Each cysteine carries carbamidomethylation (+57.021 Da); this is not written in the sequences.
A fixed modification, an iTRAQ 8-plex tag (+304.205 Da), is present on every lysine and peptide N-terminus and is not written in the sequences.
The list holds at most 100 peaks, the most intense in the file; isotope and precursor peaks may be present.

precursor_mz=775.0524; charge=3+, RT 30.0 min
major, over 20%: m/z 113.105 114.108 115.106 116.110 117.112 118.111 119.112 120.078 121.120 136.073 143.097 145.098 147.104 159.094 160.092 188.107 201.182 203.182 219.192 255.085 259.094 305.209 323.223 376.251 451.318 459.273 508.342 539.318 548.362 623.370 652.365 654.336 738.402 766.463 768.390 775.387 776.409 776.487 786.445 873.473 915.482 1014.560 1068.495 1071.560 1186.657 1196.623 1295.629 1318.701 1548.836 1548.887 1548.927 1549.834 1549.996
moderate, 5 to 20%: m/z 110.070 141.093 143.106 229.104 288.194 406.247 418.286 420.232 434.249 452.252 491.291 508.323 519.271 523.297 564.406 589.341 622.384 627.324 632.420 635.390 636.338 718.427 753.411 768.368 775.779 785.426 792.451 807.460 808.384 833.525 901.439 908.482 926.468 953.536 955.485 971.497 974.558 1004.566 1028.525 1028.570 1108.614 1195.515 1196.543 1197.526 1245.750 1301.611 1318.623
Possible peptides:
1. AYDNWNQVIEYDGK, very high, 99%
Modified residues: only the fixed ones | Molecular formula: C91[13C]14H155N25[15N]2O32 | Calculated mass: 2322.1742 Da | Error: -16.7 ppm | Intensity explained: 37% | Backbone bonds with an ion: 12 of 13 | Protein match: Calmodulin-binding protein (Ahy_B03g066129, A0A445A3H0) | Location: 378-391 | Organism: Arachis hypogaea | Observed mass: 2322.135 Da | Order taken from the database: W5-N6
Identified fragments:
451.318,y1
116.110,reporter
118.111,reporter
376.251,b1
115.106,reporter
113.105,reporter
136.073,immonium Y
114.108,reporter
159.094,immonium W
121.120,reporter
623.370,y3
786.445,y4
119.112,reporter
117.112,reporter
768.390,b4
539.318,b2
654.336,b3
1068.495,b6
508.342,y2
915.482,y5
1295.629,b8
1196.543,b7
636.338,b3-H2O
1028.570,y6

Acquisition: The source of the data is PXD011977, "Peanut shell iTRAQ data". The biological material was derived from Arachis hypogaea. Recorded for this sample: run type: fraction series; material: shell; extract: high-pH reversed-phase peptide fraction; itraq channels: mixed treatment conditions. Enzyme: trypsin. Instrument for these spectra: TripleTOF 5600.